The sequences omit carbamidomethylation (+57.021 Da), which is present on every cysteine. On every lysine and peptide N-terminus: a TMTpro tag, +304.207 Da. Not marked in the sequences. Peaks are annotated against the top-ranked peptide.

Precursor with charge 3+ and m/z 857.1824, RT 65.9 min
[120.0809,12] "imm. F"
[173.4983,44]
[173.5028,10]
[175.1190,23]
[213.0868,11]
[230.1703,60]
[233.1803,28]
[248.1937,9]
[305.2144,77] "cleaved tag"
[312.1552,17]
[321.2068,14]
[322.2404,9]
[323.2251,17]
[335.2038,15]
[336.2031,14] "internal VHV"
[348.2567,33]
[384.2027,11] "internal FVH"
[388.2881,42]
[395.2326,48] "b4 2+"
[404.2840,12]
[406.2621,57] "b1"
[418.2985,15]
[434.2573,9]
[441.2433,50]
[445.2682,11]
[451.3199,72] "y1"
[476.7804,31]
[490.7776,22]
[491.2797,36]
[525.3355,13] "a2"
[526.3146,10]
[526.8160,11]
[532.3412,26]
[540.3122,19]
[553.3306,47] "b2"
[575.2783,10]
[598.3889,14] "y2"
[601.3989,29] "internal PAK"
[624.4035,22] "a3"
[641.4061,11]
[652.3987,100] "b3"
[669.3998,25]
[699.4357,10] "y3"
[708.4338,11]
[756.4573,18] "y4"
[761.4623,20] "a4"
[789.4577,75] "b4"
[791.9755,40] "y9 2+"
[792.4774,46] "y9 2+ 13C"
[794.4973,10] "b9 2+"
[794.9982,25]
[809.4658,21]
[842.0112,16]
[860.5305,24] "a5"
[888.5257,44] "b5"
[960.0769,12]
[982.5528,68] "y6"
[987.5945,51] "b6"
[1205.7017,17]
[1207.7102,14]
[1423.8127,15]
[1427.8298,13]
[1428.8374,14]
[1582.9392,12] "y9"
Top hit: TFVHVVPAKPEGTFK
Estimated probability: 0.99
Cleavages seen: 11 of 14
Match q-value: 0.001
Observed mass: 2568.525 Da
Order not fixed by the main ion series: P7-K9, P10-E11

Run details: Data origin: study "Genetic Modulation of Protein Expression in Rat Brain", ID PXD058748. The sample material stems from Rattus norvegicus. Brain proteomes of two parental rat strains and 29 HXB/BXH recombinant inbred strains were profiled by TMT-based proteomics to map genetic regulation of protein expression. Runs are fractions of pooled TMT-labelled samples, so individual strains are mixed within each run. Sample details: material: whole brain. Proteolysis: trypsin. Setup: Orbitrap Fusion, HCD.